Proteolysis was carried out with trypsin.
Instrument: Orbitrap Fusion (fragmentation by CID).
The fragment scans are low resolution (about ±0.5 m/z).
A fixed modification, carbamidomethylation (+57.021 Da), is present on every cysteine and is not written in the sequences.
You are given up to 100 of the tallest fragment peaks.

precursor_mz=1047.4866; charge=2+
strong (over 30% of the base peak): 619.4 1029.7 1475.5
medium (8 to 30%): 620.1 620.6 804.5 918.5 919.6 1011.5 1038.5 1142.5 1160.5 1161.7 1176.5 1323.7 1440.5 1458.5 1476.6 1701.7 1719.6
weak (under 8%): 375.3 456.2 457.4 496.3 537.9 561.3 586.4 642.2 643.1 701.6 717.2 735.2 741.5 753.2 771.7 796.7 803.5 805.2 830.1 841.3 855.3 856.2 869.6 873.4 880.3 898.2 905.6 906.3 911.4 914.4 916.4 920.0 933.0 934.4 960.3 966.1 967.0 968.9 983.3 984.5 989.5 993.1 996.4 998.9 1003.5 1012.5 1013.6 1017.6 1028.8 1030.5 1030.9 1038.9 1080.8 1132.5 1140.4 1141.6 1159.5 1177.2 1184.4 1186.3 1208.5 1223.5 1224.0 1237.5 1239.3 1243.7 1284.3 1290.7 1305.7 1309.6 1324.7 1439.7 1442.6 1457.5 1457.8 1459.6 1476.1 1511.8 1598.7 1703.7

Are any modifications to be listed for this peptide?
No.

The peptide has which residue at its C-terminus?
Residue: arginine (R).

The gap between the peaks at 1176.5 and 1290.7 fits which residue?
Gap 114.2: asparagine (N), residue mass 114.0.

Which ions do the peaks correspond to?
375.3 -> y3 | 619.4 -> y5 | 804.5 -> y7 | 918.5 -> y8 | 1160.5 -> y10 | 1323.7 -> y11 | 1511.8 -> y13 | 1598.7 -> y14 | 496.3 -> b5 | 934.4 -> b9 | 1176.5 -> b11 | 1290.7 -> b12 | 1475.5 -> b14 | 1719.6 -> b16 | 1142.5 -> y10-H2O | 1305.7 -> y11-H2O | 753.2 -> b8-H2O | 916.4 -> b9-H2O | 1457.5 -> b14-H2O | 1458.5 -> b14-NH3 | 1701.7 -> b16-H2O | 642.2 -> a7 | 1038.5 -> prec-H2O++ | 919.6 -> y8 isotope | 1161.7 -> y10 isotope | 1324.7 -> y11 isotope | 1459.6 -> b14-NH3 isotope

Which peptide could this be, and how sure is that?
YSSASSSTYLENGQPFSIR
Certainty: confident, 99%

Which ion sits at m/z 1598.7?
At m/z 1598.7 the ion is y14, which denotes the last 14 residues (SSTYLENGQPFSIR), charge 1+.

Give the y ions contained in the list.
y3, y5, y7, y8, y10, y11, y13 and y14.